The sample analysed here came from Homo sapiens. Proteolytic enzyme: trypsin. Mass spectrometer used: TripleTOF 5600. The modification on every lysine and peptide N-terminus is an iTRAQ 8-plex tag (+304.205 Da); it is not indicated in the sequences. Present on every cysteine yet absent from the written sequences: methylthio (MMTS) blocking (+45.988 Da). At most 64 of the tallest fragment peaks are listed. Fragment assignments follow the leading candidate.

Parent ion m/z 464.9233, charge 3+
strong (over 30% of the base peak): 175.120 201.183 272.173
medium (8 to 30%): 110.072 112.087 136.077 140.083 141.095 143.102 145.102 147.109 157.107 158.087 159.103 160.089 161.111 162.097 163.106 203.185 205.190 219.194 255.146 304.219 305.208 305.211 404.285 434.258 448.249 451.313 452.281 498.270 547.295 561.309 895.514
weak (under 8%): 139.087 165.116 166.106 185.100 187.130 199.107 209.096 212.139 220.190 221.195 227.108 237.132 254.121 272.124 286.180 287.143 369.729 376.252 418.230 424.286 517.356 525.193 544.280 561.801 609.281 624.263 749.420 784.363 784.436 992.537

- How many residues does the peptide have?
  Peptide length = 9 residues.

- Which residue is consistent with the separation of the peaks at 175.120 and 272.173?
  Subtraction gives 97.053, which matches the residue mass of proline (P) (97.053).

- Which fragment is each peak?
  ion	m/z
y1 +R	175.120
y2 +P	272.173
y4 +PE	498.270
b1 +F	452.281
b5²⁺	448.249
b6 +P	992.537
b7²⁺ +E	561.309
y1-H2O	157.107
y2-NH3	255.146
b4-NH3	749.420
a1	424.286
imm. R-NH3	112.087
whole tag	305.211

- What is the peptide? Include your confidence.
  1. FRGTEPEPR (95%)

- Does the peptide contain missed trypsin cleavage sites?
  Yes, 1; the enzyme did not cut after R2.